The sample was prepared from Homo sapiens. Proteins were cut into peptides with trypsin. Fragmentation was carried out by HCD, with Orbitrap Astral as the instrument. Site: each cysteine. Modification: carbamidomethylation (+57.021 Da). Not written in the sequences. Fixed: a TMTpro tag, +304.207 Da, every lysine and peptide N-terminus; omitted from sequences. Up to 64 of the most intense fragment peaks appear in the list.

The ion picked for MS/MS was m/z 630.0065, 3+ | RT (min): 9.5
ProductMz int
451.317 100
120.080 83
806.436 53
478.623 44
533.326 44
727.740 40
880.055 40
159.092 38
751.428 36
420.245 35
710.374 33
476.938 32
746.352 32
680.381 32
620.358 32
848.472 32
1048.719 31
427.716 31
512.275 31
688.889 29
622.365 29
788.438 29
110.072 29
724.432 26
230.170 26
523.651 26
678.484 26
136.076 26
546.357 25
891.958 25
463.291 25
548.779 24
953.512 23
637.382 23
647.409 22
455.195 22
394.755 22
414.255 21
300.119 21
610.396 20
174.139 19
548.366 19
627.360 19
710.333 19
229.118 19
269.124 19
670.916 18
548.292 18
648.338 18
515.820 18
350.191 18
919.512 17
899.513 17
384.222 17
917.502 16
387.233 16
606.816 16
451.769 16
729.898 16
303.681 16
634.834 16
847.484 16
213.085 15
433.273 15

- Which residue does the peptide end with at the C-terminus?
  Lysine, symbol K.

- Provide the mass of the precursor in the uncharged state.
  1886.998 Da, which is the difference m/z − 1.00728 multiplied by 3.

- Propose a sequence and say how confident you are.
  DISWFSPNGEK
Certainty: very strong

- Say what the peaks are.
  * 120.080 = imm F
* 159.092 = imm W
* 269.124 = internal PNG
* 420.245 = b1
* 451.317 = y1
* 533.326 = b2
* 620.358 = b3
* 634.834 = y8²⁺
* 637.382 = y3
* 751.428 = y4
* 788.438 = b4-H2O
* 806.436 = b4
* 848.472 = y5
* 917.502 = y6-H2O
* 953.512 = b5